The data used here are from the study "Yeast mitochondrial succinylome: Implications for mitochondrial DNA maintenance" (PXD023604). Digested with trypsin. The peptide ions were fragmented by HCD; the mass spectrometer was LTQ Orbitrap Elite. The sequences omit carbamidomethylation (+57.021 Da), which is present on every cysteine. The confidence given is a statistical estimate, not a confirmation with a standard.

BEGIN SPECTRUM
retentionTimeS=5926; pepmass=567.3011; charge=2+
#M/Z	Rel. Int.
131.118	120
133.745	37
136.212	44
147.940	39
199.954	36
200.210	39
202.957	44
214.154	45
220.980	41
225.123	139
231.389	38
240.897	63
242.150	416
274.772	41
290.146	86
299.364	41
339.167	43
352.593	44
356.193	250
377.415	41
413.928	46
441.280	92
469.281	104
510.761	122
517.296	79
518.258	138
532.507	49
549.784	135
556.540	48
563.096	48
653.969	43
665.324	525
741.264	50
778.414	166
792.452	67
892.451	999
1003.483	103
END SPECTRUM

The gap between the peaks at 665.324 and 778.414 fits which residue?
A difference of 113.090 is observed; it matches leucine or isoleucine (L/I), residue mass 113.084.

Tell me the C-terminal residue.
Arginine, written R.

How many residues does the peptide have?
Residue count: 8.

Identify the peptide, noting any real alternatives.
LQNIFK(succ)DR
Confidence: very strong, 99%

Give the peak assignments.
214.154 a2; 225.123 b2-NH3; 242.150 b2; 290.146 y2; 339.167 b3-NH3; 356.193 b3; 441.280 a4; 469.281 b4; 510.761 y7++; 518.258 y3; 665.324 y4; 778.414 y5; 892.451 y6; 1003.483 y7-NH3

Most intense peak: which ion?
Identity of m/z 892.451: y6 - the last 6 residues (NIFKDR), charge 1+.

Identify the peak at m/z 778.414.
Identity of m/z 778.414: y5 - the last 5 residues (IFKDR), charge 1+.

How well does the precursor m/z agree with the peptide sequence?
Theoretical m/z 567.3011; mass error 0.0 ppm.

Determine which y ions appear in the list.
y2, y3, y4, y5, y6 and y7.